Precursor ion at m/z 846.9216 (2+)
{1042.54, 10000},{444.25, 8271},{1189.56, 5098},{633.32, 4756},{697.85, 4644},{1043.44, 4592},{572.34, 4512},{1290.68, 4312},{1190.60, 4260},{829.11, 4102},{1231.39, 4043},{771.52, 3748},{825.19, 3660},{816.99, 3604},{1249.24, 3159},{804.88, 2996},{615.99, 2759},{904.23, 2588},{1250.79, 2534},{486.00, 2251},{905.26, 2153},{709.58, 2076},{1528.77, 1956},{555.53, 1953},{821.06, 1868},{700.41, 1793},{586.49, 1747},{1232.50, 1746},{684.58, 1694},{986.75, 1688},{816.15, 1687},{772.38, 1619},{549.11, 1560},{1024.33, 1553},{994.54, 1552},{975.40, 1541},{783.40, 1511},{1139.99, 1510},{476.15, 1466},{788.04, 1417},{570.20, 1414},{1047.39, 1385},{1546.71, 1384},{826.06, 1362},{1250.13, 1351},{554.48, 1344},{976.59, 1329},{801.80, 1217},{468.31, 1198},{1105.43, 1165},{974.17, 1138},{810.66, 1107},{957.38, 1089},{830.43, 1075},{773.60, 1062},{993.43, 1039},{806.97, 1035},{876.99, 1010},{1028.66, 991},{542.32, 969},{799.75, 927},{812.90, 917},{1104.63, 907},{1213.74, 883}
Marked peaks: 444.25 y4 | 572.34 y5 | 700.41 y6 | 771.52 y7 | 1042.54 y10 | 1189.56 y11 | 1290.68 y12 | 993.43 b9 | 1546.71 b14 | 633.32 b5-H2O | 975.40 b9-H2O | 1528.77 b14-H2O | 476.15 a4 | 772.38 y7 M+1 | 1043.44 y10 M+1 | 1190.60 y11 M+1
Candidate peptides: {"EC(cam)LTFGDVAQQPLSK": "99%"}
Mods: carbamidomethylation on C2 | Formula: C73H117N19O25S | Error: +5.8 ppm | Intensity explained: 41% | Bonds covered: 8 of 14 | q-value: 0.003 | Taxon: Trypanosoma brucei | Observed mass: 1691.829 Da

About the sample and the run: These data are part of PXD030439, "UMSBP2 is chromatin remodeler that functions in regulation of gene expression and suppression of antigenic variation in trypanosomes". The sample was prepared from Trypanosoma brucei. Experimental condition: material: cell lysate; treatment: affinity pull-down with TbUMSBP2 bait; extract: high-salt eluate, SDS-PAGE gel band, tryptic digest. Protein cleavage by trypsin. Run on LTQ Orbitrap, fragmented with CID. Fragment tolerance: 0.5 m/z.